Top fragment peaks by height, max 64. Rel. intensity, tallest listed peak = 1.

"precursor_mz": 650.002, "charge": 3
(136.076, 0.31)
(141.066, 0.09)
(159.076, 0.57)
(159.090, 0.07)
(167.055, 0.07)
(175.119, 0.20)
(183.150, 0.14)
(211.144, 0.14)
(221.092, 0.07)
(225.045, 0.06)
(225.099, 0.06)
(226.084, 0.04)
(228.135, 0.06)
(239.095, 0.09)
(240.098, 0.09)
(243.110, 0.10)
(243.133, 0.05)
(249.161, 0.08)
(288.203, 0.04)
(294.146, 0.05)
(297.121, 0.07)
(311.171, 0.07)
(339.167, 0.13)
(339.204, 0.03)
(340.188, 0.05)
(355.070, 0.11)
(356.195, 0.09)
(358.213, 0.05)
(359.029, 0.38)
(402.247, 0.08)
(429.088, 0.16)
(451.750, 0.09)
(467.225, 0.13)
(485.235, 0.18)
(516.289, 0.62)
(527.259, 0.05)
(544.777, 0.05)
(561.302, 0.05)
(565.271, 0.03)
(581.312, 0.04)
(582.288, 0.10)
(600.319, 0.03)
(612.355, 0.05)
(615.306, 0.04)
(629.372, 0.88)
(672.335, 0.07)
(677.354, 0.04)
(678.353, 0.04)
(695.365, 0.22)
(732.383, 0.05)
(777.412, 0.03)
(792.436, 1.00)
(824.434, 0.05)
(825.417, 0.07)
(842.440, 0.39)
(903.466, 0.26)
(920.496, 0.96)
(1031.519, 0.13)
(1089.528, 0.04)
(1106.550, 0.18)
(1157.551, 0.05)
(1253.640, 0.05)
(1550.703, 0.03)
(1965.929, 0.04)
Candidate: QNLEPLFE[Carbamidomethyl]QYINNLR
How sure: fairly high, 90%
Formula: C87H134N24O27 | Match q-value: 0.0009
Assigned peaks:
  136.08 immonium Y
  175.12 y_1
  183.15 int(PL-CO)
  211.14 int(PL)
  225.10 b_2-H2O
  226.08 b_2-NH3
  228.14 int(NL)
  243.11 b_2
  243.13 int(LE)
  288.20 y_2
  339.17 b_3-NH3
  340.19 int(LEP)
  356.20 b_3
  358.21 int(PLF)
  402.25 y_3
  467.23 b_4-H2O
  485.24 b_4
  516.29 y_4
  544.78 y_8-H2O^2+
  582.29 b_5
  629.37 y_5
  672.34 int(PLFE[Carbamidomethyl]Q)
  695.37 b_6
  732.38 y_11^2+
  792.44 y_6
  824.43 b_7-H2O
  825.42 b_7-NH3
  842.44 b_7
  903.47 y_7-NH3
  920.50 y_7
  1089.53 y_8-NH3
  1106.55 y_8

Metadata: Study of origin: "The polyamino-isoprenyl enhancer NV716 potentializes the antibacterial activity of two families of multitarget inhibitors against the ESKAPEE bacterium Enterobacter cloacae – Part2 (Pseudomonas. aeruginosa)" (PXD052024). The sample was prepared from Pseudomonas aeruginosa BWHPSA046. Proteolysis: trypsin. For these measurements the instrument was Q Exactive Plus. The software merged each recognised isotope cluster into one peak at charge 1.